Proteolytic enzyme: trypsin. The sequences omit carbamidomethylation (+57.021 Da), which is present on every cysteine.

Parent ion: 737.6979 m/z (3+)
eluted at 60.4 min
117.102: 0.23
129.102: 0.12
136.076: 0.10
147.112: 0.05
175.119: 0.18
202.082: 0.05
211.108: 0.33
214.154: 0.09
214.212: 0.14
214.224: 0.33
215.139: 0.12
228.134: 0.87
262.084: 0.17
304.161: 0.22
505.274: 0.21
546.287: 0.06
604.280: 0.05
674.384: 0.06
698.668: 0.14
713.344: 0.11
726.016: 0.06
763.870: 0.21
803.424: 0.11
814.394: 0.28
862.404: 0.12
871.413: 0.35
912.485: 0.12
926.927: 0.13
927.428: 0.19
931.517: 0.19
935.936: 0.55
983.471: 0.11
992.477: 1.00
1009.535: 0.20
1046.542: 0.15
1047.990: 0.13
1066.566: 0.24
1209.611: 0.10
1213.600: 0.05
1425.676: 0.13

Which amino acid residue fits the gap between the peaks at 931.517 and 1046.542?
The match is aspartate (D): gap 115.025, residue mass 115.027.

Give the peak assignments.
mz,ion
175.119,y1 +R
304.161,y2 +E
546.287,y4 +LQ[Deamidated]
674.384,y5 +K
803.424,y6 +E
931.517,y7 +K
1046.542,y8 +D
1209.611,y9 +Y
1425.676,y11 +SE
713.344,y11^2+
763.870,y12^2+ +T
814.394,y13^2+ +T
871.413,y14^2+ +N
935.936,y15^2+ +E
862.404,y14-18^2+
926.927,y15-18^2+
927.428,y15-17^2+
214.154,a2
228.134,int QV
136.076,imm Y

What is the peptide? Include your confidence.
IQVENTTSEYDKEKLQ[Deamidated]ER
Assignment confidence: secure, 98%
Alternative assignments: -

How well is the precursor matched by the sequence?
From the calculated m/z, 737.6974, an error of +0.7 ppm follows.

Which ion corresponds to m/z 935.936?
The m/z 935.936 peak is y15^2+, meaning the last 15 residues (ENTTSEYDKEKLQER), charge 2+.

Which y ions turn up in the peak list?
y1, y2, y4, y5, y6, y7, y8, y9, y11, y12, y13, y14 and y15.